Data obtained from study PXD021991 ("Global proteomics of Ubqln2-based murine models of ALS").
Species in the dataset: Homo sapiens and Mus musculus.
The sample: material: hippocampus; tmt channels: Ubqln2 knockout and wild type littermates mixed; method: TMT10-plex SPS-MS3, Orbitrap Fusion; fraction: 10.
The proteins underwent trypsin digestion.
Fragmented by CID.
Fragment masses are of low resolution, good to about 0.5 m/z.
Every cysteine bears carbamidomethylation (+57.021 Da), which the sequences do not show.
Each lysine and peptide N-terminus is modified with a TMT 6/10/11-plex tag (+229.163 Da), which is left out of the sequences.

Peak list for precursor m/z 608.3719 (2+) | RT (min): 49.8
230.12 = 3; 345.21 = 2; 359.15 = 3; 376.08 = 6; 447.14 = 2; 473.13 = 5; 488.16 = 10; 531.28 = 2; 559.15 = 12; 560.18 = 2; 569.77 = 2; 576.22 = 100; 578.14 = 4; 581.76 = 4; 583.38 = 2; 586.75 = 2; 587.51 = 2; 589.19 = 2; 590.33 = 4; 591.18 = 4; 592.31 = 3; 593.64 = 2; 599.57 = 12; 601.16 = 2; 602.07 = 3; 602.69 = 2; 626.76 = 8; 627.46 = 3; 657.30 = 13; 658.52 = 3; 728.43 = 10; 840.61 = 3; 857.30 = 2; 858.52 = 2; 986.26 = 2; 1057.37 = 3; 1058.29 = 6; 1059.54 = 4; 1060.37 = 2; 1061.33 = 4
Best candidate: EEAPLAK
Estimated probability: 0.98
PTMs: only the fixed ones
Chemical formula: C49[13C]8H96N10[15N]2O16
Calculated mass: 1214.7276 Da
Share of listed intensity explained: 26%
Bond coverage: 5 of 6
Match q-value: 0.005
Species: Mus musculus
Residues whose order the peaks leave open: P4-L5
Identified fragments:
m/z 376.08: y1
m/z 447.14: y2
m/z 657.30: y4
m/z 728.43: y5
m/z 857.30: y6
m/z 488.16: b2
m/z 559.15: b3
m/z 531.28: a3
m/z 599.57: parent-H2O 2+